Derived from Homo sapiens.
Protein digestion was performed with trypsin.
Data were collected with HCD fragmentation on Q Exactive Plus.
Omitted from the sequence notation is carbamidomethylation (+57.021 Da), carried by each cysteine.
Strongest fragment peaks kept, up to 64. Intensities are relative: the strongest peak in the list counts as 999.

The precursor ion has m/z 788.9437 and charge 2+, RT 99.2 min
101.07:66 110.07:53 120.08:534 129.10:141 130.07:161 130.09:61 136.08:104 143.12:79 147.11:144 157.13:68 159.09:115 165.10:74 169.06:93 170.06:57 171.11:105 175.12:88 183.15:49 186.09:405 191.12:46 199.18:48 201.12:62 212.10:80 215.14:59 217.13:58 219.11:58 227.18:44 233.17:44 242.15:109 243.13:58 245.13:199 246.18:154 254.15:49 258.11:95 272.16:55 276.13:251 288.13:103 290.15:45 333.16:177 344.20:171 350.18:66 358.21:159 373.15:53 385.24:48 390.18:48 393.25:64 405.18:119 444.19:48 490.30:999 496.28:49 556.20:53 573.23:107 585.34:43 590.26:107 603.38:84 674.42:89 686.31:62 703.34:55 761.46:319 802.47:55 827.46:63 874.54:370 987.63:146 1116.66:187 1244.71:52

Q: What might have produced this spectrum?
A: ANFQEIISALPFVK
Assignment confidence: near certain, 99%

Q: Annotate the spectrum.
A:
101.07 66 imm. Q
110.07 53 ?
120.08 534 imm. F
129.10 141 y_1-H2O
130.07 161 ?
130.09 61 y_1-NH3
136.08 104 ?
143.12 79 ?
147.11 144 y_1
157.13 68 ?
159.09 115 ?
165.10 74 ?
169.06 93 b_2-NH3
170.06 57 ?
171.11 105 ?
175.12 88 ?
183.15 49 ?
186.09 405 b_2
191.12 46 ?
199.18 48 int. II-CO
201.12 62 int. IS
212.10 80 ?
215.14 59 int. EI-CO
217.13 58 int. PF-CO
219.11 58 ?
227.18 44 int. II
233.17 44 ?
242.15 109 ?
243.13 58 int. EI
245.13 199 int. PF
246.18 154 y_2
254.15 49 int. ISA-H2O
258.11 95 int. QE
272.16 55 int. ISA
276.13 251 int. FQ
288.13 103 ?
290.15 45 ?
333.16 177 b_3
344.20 171 int. PFV
350.18 66 ?
358.21 159 ?
373.15 53 ?
385.24 48 int. IISA
390.18 48 int. NFQ
393.25 64 y_3
405.18 119 int. FQE
444.19 48 b_4-NH3
490.30 999 y_4
496.28 49 ?
556.20 53 ?
573.23 107 b_5-NH3
585.34 43 ?
590.26 107 b_5
603.38 84 y_5
674.42 89 y_6
686.31 62 b_6-NH3
703.34 55 b_6
761.46 319 y_7
802.47 55 ?
827.46 63 ?
874.54 370 y_8
987.63 146 y_9
1116.66 187 y_10
1244.71 52 y_11